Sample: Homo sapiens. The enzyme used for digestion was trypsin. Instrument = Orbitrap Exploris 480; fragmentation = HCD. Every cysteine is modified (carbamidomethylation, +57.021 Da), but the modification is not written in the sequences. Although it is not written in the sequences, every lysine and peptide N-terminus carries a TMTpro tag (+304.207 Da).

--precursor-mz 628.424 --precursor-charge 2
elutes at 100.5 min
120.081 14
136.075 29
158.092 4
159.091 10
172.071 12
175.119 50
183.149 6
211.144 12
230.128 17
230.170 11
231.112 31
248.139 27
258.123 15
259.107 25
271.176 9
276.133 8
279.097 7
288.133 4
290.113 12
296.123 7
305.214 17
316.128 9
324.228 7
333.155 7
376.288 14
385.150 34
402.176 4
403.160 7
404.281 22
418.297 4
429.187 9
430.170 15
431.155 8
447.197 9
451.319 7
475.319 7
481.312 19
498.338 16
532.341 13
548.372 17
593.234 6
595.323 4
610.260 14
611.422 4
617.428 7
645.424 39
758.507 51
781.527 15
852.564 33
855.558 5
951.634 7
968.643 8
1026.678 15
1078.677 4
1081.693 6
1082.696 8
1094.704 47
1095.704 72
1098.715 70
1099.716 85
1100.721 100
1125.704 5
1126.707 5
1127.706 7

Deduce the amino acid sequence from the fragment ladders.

Neutral precursor mass: 1254.833 Da, from m/z 628.424 at charge 2+.

y ions read from the C-terminal end; the starting point is water plus a proton (19.018):
y1 175.119: +156.101 = R
y(n) 498.338: +323.219 = a gap, not read here
y(n) 611.422: +113.084 = L/I
y(n) 781.527: +170.105 = a mass that would fit A + V, or G + L/I
y(n) 852.564: +71.037 = A
From the last y ion to the intact peptide (MH+): 403.28 = V with the terminal +304.21

b-ion ladder, read starting at the N-terminus, from a single proton (1.007):
b1 404.281: +403.274 = V with the terminal +304.21
b2 475.319: +71.038 = A
b3 532.341: +57.022 = G
b4 645.424: +113.083 = L/I
b5 758.507: +113.083 = L/I
b6 855.558: +97.051 = P
b7 968.643: +113.085 = L/I
Remaining mass between the last b ion and MH+ - H2O: 269.19 = a mass that would fit L/I + R

From b 968.643, y 175.119 and the neutral mass: 113.09 = L/I

We match the spectrum to VAGLLPLLR, calculated mass 1254.835 Da. The ladders do not distinguish L from I.

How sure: very high, 99%
Ions assigned:
b5	758.507
y1	175.119
b4	645.424
y8	852.564
b1	404.281
y4-NH3	481.312
tag ion	305.214
y4	498.338
y7	781.527
a1	376.288
b3	532.341
y2-NH3	271.176
b7	968.643
b2	475.319
int. LLP	324.228
a4	617.428
b6	855.558
y1-NH3	158.092
y5	611.422